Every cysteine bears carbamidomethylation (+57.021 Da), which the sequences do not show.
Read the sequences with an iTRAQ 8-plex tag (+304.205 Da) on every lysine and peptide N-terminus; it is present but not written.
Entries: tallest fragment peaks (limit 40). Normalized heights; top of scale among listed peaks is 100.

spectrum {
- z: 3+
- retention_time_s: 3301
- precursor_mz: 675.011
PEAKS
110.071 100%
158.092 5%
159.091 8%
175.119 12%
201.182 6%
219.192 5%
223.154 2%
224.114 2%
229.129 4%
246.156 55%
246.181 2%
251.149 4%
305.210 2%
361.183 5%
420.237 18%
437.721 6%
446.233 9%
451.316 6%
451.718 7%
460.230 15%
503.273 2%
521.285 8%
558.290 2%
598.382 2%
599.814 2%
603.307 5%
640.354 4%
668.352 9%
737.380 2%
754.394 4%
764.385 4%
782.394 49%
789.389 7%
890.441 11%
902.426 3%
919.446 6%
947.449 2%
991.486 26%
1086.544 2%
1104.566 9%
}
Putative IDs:
#1 DTFNHLTTWLEDAR (99%)
PTMs: only the fixed ones; Backbone bonds with an ion: 12 of 13
Annotation:
110.071	imm H
158.092	y1-NH3
159.091	imm W
175.119	y1
223.154	internal-HL-CO
229.129	y2-NH3
246.156	y2
251.149	internal-HL
305.210	tag ion
361.183	y3
420.237	b1
451.718	b5-NH3 2+
460.230	b5 2+
503.273	b2-H2O
521.285	b2
558.290	b7-H2O 2+
603.307	y5
640.354	a3
668.352	b3
764.385	b4-H2O
782.394	b4
789.389	y6
890.441	y7
902.426	b5-NH3
919.446	b5
991.486	y8
1086.544	y9-H2O
1104.566	y9

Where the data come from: Peptides were produced with trypsin as the protease. Data acquired on Q Exactive.